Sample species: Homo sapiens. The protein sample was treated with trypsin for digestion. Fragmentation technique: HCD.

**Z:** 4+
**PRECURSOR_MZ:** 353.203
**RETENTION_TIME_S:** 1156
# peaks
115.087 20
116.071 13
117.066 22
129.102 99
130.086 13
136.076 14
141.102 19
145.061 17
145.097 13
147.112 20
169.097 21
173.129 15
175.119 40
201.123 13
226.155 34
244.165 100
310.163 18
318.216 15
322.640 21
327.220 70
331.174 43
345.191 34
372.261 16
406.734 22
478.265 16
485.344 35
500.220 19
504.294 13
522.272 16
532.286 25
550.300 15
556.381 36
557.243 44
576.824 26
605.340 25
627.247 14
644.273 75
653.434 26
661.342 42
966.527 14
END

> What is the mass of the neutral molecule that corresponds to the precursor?
M = (m/z − 1.00728) × 4 = 1408.783 Da.

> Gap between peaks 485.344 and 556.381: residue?
A residue mass of 71.037, that of alanine (A), matches the observed gap of 71.037.

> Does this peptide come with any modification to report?
Nope.

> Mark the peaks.
y1-H2O at 129.102; y1-NH3 at 130.086; y1 at 147.112; a2 at 173.129; b2 at 201.123; y2-H2O at 226.155; y2 at 244.165; y6++ at 327.220; y3 at 372.261; y4 at 485.344; internal NNRD at 500.220; y5 at 556.381; y10++ at 576.824; y11++ at 605.340; y6 at 653.434

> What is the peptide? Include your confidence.
LSGNNRDPALKPK
Assignment confidence: 99%

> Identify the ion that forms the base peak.
Assignment for m/z 244.165: y2, i.e. the last 2 residues (PK), charge 1+.

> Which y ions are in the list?
y1, y2, y3, y4, y5, y6, y10 and y11.

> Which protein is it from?
RNA demethylase ALKBH5 (ALKBH5, Q6P6C2), residues 311 to 323.

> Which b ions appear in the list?
b2.